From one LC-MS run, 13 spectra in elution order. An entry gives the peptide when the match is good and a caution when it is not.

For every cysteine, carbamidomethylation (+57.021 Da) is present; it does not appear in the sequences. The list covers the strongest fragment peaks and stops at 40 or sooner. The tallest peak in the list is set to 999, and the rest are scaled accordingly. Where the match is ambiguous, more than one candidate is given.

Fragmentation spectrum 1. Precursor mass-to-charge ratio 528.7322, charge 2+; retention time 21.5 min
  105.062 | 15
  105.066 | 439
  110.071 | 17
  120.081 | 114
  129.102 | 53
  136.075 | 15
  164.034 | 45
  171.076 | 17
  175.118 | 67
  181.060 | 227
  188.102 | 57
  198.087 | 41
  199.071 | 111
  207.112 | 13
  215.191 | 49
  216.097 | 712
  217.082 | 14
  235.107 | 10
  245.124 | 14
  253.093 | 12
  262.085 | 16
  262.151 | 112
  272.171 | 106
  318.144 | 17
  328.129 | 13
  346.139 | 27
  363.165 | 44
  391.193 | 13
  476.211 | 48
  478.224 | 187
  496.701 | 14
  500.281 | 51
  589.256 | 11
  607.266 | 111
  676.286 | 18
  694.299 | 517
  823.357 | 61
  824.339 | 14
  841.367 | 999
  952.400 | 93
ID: SQFSESESR [99%]
Formula: C42H65N13O19
Backbone bonds with an ion: 7 of 8
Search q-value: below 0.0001
Neutral mass: 1055.450 Da
Residues the ladder does not order: S1-Q2
Peaks accounted for: 120.081 [imm. F]; 175.118 [y1]; 188.102 [a2]; 198.087 [b2-H2O]; 199.071 [b2-NH3]; 207.112 [int. FS-CO]; 216.097 [b2]; 217.082 [int. SE]; 235.107 [int. FS]; 245.124 [y2-NH3]; 262.151 [y2]; 346.139 [b3-NH3]; 363.165 [b3]; 391.193 [y3]; 476.211 [y8-H2O++]; 478.224 [y4]; 589.256 [y5-H2O]; 607.266 [y5]; 676.286 [y6-H2O]; 694.299 [y6]; 823.357 [y7-H2O]; 824.339 [y7-NH3]; 841.367 [y7]; 952.400 [y8-NH3]

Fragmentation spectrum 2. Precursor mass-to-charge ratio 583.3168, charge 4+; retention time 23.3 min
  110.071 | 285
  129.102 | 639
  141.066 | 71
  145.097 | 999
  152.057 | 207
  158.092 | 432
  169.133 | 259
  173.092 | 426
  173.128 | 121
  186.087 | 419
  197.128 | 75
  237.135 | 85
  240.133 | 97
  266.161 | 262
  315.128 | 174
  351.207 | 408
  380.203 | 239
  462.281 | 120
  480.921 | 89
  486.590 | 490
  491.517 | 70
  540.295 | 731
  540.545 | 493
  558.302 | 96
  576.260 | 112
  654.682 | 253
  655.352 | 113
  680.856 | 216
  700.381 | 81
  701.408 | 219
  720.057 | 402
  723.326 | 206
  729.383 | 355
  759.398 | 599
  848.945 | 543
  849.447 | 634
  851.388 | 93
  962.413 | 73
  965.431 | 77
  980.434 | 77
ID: TAPVHKPAAPSEEKKPETAVSR [90%]
Formula: C101H168N30O33
Backbone bonds with an ion: 6 of 21
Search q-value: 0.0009
Neutral mass: 2329.238 Da
Residues the ladder does not order: T1-A2, P3-V4, H5-K6, P7-A9, S11-K15, P16-R22
Peaks accounted for: 110.071 [imm. H]; 145.097 [a2]; 158.092 [y1-NH3]; 169.133 [int. PV-CO]; 173.092 [b2]; 197.128 [int. PV]; 237.135 [int. VH]; 240.133 [int. PAA]; 266.161 [int. HK]; 380.203 [y7++]; 462.281 [int. PVHK]; 486.590 [y13+++]; 540.295 [y20++++]; 540.545 [y20++++ 13C]; 654.682 [y18+++]; 680.856 [y12++]; 720.057 [y20+++]; 729.383 [y13++]; 759.398 [y7]; 848.945 [y16++]; 849.447 [y16++ 13C]

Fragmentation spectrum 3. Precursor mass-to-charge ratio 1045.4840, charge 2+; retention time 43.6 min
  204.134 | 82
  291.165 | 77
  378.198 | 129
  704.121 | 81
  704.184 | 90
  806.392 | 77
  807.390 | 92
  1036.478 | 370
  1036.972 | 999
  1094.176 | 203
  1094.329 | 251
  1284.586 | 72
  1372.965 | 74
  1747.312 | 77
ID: QPPGSHLSSYTESTSVEQR [60%]; else QAQQERDELADEIANSSGK isolated at M+1 [10%]; else something unlisted [30%]
More than one peptide fits the precursor and some of the fragments.
Neutral mass: 2088.953 Da
Peaks accounted for (first sequence): 806.392 [y7]; 1036.478 [y9]; 1036.972 [precursor-NH3++]; 1284.586 [b12]

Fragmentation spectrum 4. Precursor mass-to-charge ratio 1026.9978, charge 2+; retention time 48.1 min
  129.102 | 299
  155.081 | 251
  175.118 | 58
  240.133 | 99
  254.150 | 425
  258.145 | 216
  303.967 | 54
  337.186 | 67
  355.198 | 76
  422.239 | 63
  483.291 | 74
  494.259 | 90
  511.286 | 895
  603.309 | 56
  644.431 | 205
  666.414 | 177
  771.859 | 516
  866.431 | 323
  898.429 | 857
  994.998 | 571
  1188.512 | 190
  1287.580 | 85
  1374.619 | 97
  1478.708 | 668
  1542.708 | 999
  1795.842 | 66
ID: KEPGVPASVSTM(+15.99)SYGELER [90%]
Formula: C87H141N23O32S
Backbone bonds with an ion: 8 of 18
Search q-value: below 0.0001
Neutral mass: 2051.981 Da
Residues the ladder does not order: K1-E2, G4-V5, P6-A7, S10-Y14, G15-E18
Peaks accounted for: 155.081 [int. PG]; 175.118 [y1]; 240.133 [b2-H2O]; 254.150 [int. PGV]; 258.145 [b2]; 337.186 [b3-H2O]; 355.198 [b3]; 422.239 [int. PGVPA]; 483.291 [a5]; 494.259 [b5-NH3]; 511.286 [b5]; 603.309 [y5]; 771.859 [y14++]; 866.431 [y17-CH4SO++]; 898.429 [y17++]; 994.998 [precursor-CH4SO++]; 1188.512 [y10]; 1287.580 [y11]; 1374.619 [y12]; 1478.708 [y14-CH4SO]; 1542.708 [y14]; 1795.842 [y17]

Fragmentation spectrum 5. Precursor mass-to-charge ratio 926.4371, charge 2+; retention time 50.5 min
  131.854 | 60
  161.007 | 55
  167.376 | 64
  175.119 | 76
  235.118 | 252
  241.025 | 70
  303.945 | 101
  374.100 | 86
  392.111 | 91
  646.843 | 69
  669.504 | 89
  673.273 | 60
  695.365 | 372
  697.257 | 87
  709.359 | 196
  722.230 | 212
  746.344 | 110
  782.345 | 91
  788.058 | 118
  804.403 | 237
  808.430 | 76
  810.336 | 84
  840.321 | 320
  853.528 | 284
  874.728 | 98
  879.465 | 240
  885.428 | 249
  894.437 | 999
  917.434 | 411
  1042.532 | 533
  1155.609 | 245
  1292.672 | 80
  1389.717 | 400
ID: EDM(+15.99)APHIYAVAQTAYR [99%]
Formula: C81H122N22O26S
Backbone bonds with an ion: 10 of 15
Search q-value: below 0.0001
Neutral mass: 1850.860 Da
Residues the ladder does not order: E1-D2, A11-Y15
Peaks accounted for: 175.119 [y1]; 235.118 [int. PH]; 374.100 [b3-H2O]; 392.111 [b3]; 646.843 [y11++]; 695.365 [y12++]; 697.257 [b6]; 709.359 [y6]; 746.344 [b7-CH4SO]; 782.345 [a7]; 804.403 [y14++]; 808.430 [y7]; 810.336 [b7]; 879.465 [y8]; 894.437 [precursor-CH4SO++]; 917.434 [precursor-H2O++]; 1042.532 [y9]; 1155.609 [y10]; 1292.672 [y11]; 1389.717 [y12]

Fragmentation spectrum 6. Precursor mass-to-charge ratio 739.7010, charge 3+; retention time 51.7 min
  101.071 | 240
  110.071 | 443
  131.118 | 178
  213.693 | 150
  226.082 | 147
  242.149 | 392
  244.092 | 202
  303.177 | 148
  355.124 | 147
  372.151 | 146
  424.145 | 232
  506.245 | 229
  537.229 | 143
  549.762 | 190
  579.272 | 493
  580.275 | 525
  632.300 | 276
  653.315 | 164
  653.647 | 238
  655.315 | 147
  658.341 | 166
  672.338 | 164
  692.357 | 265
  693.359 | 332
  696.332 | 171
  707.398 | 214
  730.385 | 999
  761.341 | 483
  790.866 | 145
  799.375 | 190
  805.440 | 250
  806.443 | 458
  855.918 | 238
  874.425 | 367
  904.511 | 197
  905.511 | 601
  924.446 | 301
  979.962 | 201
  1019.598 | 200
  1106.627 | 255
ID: LQQHIQELESHLEAEEGAR [99%]
Formula: C93H149N29O34
Backbone bonds with an ion: 10 of 18
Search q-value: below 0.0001
Neutral mass: 2216.081 Da
Residues the ladder does not order: L1-Q2, Q6-E9, A14-E16, G17-R19
Peaks accounted for: 101.071 [imm. Q]; 110.071 [imm. H]; 242.149 [b2]; 303.177 [y3]; 506.245 [y9++]; 549.762 [y10++]; 632.300 [y6]; 672.338 [b11++]; 761.341 [y7]; 790.866 [y14-NH3++]; 799.375 [y14++]; 855.918 [y15++]; 874.425 [y8]; 924.446 [y16++]; 979.962 [y17-NH3++]
Probable second peptide in the scan: QDQSIVLLGSSGSGK (2+), giving 244.092 [b2]; 372.151 [b3]; 579.272 [y7]; 692.357 [y8]; 805.440 [y9]; 904.511 [y10]

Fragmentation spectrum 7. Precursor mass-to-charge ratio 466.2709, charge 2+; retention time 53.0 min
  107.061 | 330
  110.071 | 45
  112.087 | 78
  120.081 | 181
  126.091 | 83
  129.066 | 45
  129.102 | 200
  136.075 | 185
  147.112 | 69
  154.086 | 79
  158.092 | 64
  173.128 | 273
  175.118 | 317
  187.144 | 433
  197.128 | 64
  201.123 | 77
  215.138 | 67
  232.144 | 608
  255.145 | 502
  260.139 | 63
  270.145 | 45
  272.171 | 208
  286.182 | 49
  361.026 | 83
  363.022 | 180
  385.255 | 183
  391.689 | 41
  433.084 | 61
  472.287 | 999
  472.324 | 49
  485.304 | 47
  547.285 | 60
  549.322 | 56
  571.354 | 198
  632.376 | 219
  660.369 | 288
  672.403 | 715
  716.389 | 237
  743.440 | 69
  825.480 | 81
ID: QAFISLPR [99%]
Formula: C43H70N12O11
Backbone bonds with an ion: 4 of 7
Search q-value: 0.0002
Neutral mass: 930.527 Da
Residues the ladder does not order: Q1-I4
Peaks accounted for: 112.087 [imm. R-NH3]; 120.081 [imm. F]; 158.092 [y1-NH3]; 175.118 [y1]; 255.145 [y2-NH3]; 272.171 [y2]; 385.255 [y3]; 472.287 [y4]; 547.285 [b5]; 632.376 [a6]; 660.369 [b6]

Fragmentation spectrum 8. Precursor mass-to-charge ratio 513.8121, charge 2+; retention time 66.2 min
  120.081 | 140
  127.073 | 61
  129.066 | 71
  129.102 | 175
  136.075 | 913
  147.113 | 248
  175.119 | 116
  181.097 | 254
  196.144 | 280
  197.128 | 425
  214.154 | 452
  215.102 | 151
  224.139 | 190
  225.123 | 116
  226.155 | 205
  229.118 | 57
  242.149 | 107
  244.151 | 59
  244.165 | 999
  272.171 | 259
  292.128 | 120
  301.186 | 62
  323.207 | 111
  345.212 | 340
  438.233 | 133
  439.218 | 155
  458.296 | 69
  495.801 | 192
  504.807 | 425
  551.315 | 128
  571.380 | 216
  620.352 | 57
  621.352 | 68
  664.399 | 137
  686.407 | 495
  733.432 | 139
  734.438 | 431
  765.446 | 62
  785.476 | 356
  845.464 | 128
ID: QLVDLLTPK [99%]
Formula: C47H83N11O14
Backbone bonds with an ion: 7 of 8
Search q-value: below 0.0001
Neutral mass: 1025.610 Da
Residues the ladder does not order: Q1-L2
Peaks accounted for: 129.102 [y1-H2O]; 147.113 [y1]; 214.154 [a2]; 215.102 [int. VD]; 224.139 [b2-H2O]; 225.123 [b2-NH3]; 226.155 [y2-H2O]; 229.118 [int. DL]; 242.149 [b2]; 244.165 [y2]; 323.207 [b3-H2O]; 345.212 [y3]; 438.233 [b4-H2O]; 439.218 [b4-NH3]; 458.296 [y4]; 504.807 [precursor-H2O++]; 551.315 [b5-H2O]; 571.380 [y5]; 664.399 [b6-H2O]; 686.407 [y6]; 765.446 [b7-H2O]; 785.476 [y7]

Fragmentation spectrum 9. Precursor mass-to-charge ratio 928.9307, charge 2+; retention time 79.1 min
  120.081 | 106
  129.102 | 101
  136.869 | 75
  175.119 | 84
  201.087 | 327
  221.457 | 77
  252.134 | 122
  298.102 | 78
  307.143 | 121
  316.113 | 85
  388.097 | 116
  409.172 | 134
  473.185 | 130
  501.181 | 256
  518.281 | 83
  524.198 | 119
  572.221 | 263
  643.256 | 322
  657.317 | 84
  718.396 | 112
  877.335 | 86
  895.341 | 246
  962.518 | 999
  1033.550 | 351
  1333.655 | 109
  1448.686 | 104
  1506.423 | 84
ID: (-17.03)-QPAEDGDQAPFSLLEEK [90%]
Formula: C81H121N19O31
Backbone bonds with an ion: 6 of 16
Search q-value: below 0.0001
Neutral mass: 1855.847 Da
Residues the ladder does not order: Q1-E4, G6-Q8, P10-F11, S12-L13, L14-K17
Peaks accounted for: 120.081 [imm. F]; 129.102 [y1-H2O]; 201.087 [int. AE]; 252.134 [a3]; 298.102 [int. AED-H2O]; 316.113 [int. AED]; 409.172 [b4]; 518.281 [y4]; 524.198 [b5]; 718.396 [y6]; 877.335 [b9-H2O]; 895.341 [b9]; 962.518 [y8]; 1033.550 [y9]; 1333.655 [y12]; 1448.686 [y13]

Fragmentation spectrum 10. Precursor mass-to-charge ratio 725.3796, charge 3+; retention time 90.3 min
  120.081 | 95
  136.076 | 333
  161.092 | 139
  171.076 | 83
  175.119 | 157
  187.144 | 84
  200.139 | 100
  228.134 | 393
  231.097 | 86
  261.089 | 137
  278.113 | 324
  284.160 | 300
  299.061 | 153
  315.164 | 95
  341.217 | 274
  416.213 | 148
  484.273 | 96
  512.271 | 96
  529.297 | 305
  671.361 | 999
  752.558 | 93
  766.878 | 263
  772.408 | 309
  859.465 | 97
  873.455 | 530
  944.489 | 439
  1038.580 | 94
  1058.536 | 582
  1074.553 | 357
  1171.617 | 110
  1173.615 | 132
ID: TSLNLLMETLNATTPHYVR [99%]
Formula: C95H156N26O30S
Backbone bonds with an ion: 10 of 18
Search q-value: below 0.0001
Neutral mass: 2173.117 Da
Residues the ladder does not order: T1-N4, M7-T9, P15-V18
Peaks accounted for: 136.076 [imm. Y]; 161.092 [a2]; 171.076 [b2-H2O]; 175.119 [y1]; 200.139 [int. LN-CO]; 228.134 [int. LN]; 231.097 [int. ET]; 261.089 [int. ME]; 284.160 [b3-H2O]; 315.164 [int. SLN]; 341.217 [int. LNL]; 416.213 [b4]; 512.271 [b5-NH3]; 529.297 [b5]; 671.361 [y5]; 766.878 [y13++]; 772.408 [y6]; 873.455 [y7]; 944.489 [y8]; 1058.536 [y9]; 1171.617 [y10]

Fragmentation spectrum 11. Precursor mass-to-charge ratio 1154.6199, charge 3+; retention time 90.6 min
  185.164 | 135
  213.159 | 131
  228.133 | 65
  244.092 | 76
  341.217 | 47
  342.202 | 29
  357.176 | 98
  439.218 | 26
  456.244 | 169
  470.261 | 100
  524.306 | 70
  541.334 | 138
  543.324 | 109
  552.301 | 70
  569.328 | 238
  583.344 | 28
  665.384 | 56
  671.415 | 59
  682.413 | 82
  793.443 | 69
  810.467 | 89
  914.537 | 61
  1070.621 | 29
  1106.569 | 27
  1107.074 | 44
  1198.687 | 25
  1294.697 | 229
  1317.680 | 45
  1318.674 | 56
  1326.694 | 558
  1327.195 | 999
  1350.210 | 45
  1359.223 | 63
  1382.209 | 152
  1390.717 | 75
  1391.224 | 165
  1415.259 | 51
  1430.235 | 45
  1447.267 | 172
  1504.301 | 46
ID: VLENILQPMIVSGM(+15.99)LEHETIQGVSGVKPTGLR [85%]; else VLENILQPM(+15.99)IVSGMLEHETIQGVSGVKPTGLR [5%]
The doubt is over which residue is modified.
Formula: C151H257N41O47S2
Backbone bonds with an ion: 12 of 31
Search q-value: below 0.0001
Neutral mass: 3460.838 Da
Residues the ladder does not order: V1-L2, P8-V11, S12-I20, G22-V23, S24-V26, P28-R32
Peaks accounted for (first sequence): 185.164 [a2]; 213.159 [b2]; 228.133 [int. NI]; 244.092 [int. EN]; 341.217 [int. NIL]; 342.202 [b3]; 357.176 [int. LEN]; 439.218 [b4-NH3]; 456.244 [b4]; 470.261 [int. LENI]; 541.334 [a5]; 543.324 [y5]; 552.301 [b5-NH3]; 569.328 [b5]; 665.384 [b6-NH3]; 671.415 [y6]; 682.413 [b6]; 793.443 [b7-NH3]; 810.467 [b7]; 914.537 [y9]; 1070.621 [y11]; 1106.569 [y21++]; 1107.074 [y21++ 13C]; 1198.687 [y12]; 1294.697 [y25-CH4SO++]; 1317.680 [y25-H2O++]; 1326.694 [y25++]; 1327.195 [y25++ 13C]; 1382.209 [y26-NH3++]; 1390.717 [y26++]; 1391.224 [y26++ 13C]; 1415.259 [y27-CH4SO++]; 1447.267 [y27++]

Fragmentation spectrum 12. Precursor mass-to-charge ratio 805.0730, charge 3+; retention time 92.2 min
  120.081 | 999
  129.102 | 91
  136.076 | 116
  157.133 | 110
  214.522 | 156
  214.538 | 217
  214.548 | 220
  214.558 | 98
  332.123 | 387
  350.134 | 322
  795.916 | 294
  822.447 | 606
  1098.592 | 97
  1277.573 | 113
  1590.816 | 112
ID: DSFVSSSLPTFFYIPHQEALK [60%]; else something unlisted [40%]
Neutral mass: 2412.197 Da
Peaks accounted for: 120.081 [imm. F]; 129.102 [y1-H2O]; 136.076 [imm. Y]; 332.123 [b3-H2O]; 350.134 [b3]; 795.916 [y13++]; 822.447 [y7]; 1098.592 [y9]; 1590.816 [y13]

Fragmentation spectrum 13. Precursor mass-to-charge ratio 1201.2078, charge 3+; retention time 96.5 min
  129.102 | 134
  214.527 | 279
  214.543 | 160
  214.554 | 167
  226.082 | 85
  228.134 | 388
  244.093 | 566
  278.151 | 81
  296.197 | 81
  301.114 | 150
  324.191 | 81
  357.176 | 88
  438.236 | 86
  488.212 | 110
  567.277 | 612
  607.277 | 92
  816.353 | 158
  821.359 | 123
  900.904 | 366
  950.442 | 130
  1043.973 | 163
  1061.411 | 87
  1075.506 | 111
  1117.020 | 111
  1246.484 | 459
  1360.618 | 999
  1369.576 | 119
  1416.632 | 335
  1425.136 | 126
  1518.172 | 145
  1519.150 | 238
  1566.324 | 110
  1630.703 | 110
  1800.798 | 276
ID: (-17.03)-QVINEGEEPENFFWVGIGAQKPYDDDAEYMK [90%]
Formula: C163H229N37O54S
Backbone bonds with an ion: 11 of 30
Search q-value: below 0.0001
Neutral mass: 3600.602 Da
Residues the ladder does not order: Q1-I3, G6-E7, P9-F12, F13-W14, G16-I17, G18-K21, P22-Y29, M30-K31
Peaks accounted for: 129.102 [y1-H2O]; 226.082 [int. NE-H2O]; 228.134 [int. IN]; 244.093 [int. NE]; 278.151 [y2]; 296.197 [a3]; 301.114 [int. NEG]; 324.191 [b3]; 357.176 [int. INE]; 438.236 [b4]; 488.212 [int. PENF]; 567.277 [b5]; 607.277 [b6-NH3]; 821.359 [int. PENFFW]; 900.904 [y16++]; 950.442 [y17++]; 1117.020 [y19++]; 1246.484 [y10]; 1360.618 [y23++]; 1369.576 [b12]; 1416.632 [y24-NH3++]; 1425.136 [y24++]; 1518.172 [y26++]; 1630.703 [y14]; 1800.798 [y16]

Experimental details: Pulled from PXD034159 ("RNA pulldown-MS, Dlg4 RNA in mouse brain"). Species of origin: Mus musculus. Sample details: material: brain lysate; extract: RNA pulldown eluate (biotin elution). Digestion of the proteins employed trypsin. The experiment used Q Exactive HF as its mass spectrometer.